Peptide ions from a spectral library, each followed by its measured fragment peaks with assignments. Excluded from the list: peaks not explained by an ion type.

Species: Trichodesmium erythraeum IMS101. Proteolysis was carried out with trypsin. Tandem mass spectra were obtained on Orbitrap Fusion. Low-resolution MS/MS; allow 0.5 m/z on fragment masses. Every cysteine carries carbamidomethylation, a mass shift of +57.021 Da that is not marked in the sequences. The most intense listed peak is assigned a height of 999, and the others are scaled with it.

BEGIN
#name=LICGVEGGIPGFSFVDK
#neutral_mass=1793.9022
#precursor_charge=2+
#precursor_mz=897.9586
质荷比 相对强度 归属
147.1 163 y_1
199.1 810 a_2
227.1 387 b_2
244.1 189 y_2-H2O
262.2 427 y_2
359.1 355 a_3
361.1 409 y_3
369.2 151 b_3-H2O
387.2 319 b_3
416.2 159 a_4
444.2 266 b_4
490.2 174 y_4-H2O
508.2 941 y_4
509.2 168 y_4 iso1
515.3 364 a_5
543.2 187 b_5
595.3 945 y_5
596.3 326 y_5 iso1
742.4 240 y_6
768.3 417 b_8-H2O
786.4 218 b_8
799.3 428 y_7
800.3 273 y_7 iso1
1009.5 254 y_9
1066.5 361 y_10
1123.5 999 y_11
1124.5 600 y_11 iso1
1234.6 229 y_12-H2O
1252.5 870 y_12
1253.6 477 y_12 iso1
END
Est. probability: 0.99

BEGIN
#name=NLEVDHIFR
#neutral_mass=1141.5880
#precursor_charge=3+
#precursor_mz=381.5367
质荷比 相对强度 归属
175.1 343 y_1
200.2 212 a_2
211.1 101 b_2-NH3
287.1 293 y_4++
305.1 126 y_2-NH3
322.2 692 y_2
344.1 135 y_5++
393.6 59 y_6++
418.2 94 y_3-NH3
435.2 999 y_3
572.3 514 y_4
573.3 179 y_4 iso1
687.3 260 y_5
786.4 77 y_6
END
Est. probability: 0.99

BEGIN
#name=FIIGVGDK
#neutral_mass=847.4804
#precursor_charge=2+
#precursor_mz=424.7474
质荷比 相对强度 归属
129.1 234 y_1-H2O
147.1 200 y_1
233.1 999 a_2
261.1 128 b_2
262.1 211 y_2
301.2 37 y_3-H2O
319.1 606 y_3
418.2 284 y_4
419.2 64 y_4 iso1
457.2 23 y_5-H2O
475.2 629 y_5
476.2 236 y_5 iso1
588.3 768 y_6
701.4 82 y_7
702.4 48 b_7
END
Est. probability: 0.99

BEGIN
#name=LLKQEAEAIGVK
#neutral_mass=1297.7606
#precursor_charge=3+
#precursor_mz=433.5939
质荷比 相对强度 归属
129.1 999 y_1-H2O
147.1 468 y_1
199.1 380 a_2
303.2 588 y_3
416.2 387 y_4
417.2 113 y_4 iso1
442.2 182 b_8++
483.2 151 b_4
487.3 400 y_5
536.7 108 y_10++
616.3 264 y_6
617.3 123 y_6 iso1
816.4 189 y_8
944.4 249 y_9
945.5 118 y_9 iso1
END
Est. probability: 0.99

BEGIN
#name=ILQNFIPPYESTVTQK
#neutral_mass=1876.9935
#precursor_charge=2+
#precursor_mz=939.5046
质荷比 相对强度 归属
199.1 70 a_2
227.2 101 b_2
358.1 129 y_3-H2O
376.1 204 y_3
441.1 75 a_4
457.2 59 y_4-H2O
458.2 159 y_4-NH3
475.2 106 y_4
588.3 152 a_5
599.3 87 b_5-NH3
616.3 244 b_5
663.3 65 y_6
729.3 82 b_6
774.3 240 y_7-H2O
792.4 85 y_7
1034.4 138 y_9-H2O
1052.5 97 y_9
1131.5 121 y_10-H2O
1149.5 999 y_10
1262.6 68 y_11
1263.6 60 y_11 iso1
END
Est. probability: 0.99